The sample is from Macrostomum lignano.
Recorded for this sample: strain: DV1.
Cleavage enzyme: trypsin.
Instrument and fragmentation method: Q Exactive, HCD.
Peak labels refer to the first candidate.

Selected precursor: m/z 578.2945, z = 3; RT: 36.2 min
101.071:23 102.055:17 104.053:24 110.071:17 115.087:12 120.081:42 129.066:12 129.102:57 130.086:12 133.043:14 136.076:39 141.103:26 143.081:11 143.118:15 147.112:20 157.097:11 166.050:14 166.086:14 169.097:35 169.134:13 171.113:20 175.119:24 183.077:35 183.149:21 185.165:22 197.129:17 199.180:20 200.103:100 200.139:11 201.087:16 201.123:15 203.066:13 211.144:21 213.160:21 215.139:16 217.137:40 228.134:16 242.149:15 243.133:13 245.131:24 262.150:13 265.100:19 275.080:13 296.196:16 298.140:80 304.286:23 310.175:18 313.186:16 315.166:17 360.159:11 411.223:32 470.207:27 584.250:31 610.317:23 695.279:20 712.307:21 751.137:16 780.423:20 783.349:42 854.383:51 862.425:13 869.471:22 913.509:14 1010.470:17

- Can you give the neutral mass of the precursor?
  The m/z less the proton mass (1.00728), all multiplied by 3, is 1731.862 Da.

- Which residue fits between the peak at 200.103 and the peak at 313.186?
  Delta = 113.083; match: leucine or isoleucine (L/I) (residue mass 113.084).

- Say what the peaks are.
  147.112: y1, 310.175: y2, 470.207: y3, 584.250: y4, 712.307: y5, 783.349: y6, 854.383: y7, 1010.470: y9, 200.103: b2, 313.186: b3, 610.317: b6, 780.423: b8, 129.102: y1-H2O, 130.086: y1-NH3, 695.279: y5-NH3, 183.077: b2-NH3, 228.134: internal GVA, 242.149: internal VAA, 298.140: internal PAE, 411.223: internal LPAE, 101.071: imm Q, 102.055: imm E, 133.043: imm C(cam), 136.076: imm Y

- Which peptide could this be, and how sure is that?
  1. AQLPAEIGVAAQNC(cam)YK (0.99)